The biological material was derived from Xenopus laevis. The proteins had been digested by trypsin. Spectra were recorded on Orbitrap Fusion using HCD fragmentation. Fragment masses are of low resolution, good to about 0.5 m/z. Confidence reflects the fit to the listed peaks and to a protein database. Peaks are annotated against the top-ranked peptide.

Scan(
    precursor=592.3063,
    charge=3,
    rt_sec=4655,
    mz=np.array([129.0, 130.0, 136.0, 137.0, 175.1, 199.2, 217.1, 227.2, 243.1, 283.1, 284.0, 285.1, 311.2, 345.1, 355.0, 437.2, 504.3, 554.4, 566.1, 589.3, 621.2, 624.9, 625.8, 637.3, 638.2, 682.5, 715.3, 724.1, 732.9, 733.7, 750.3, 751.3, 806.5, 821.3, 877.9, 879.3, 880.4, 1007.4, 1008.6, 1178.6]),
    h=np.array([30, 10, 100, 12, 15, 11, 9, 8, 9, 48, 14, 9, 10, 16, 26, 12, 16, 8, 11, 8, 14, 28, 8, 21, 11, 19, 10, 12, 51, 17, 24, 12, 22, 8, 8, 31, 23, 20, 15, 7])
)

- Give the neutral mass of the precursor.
  1773.897 Da, i.e. (m/z − 1.00728) × 3.

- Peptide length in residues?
  Number of residues: 15.

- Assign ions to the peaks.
  175.1,y1
437.2,y3
566.1,y4
637.3,y5
750.3,y6
879.3,y7
1007.4,y8
589.3,y10^2
624.9,y11^2
682.5,y12^2
732.9,y13^2
806.5,y14^2
311.2,b2
283.1,a2
504.3,y8^2 or b9-H2O^2
136.0,imm(Y)
638.2,y5+i
1008.6,y8+i

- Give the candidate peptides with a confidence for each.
  YFTDAGLKELAEYVR
Estimated probability: 99%

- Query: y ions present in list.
  y1, y3, y4, y5, y6, y7, y8, y10, y11, y12, y13 and y14.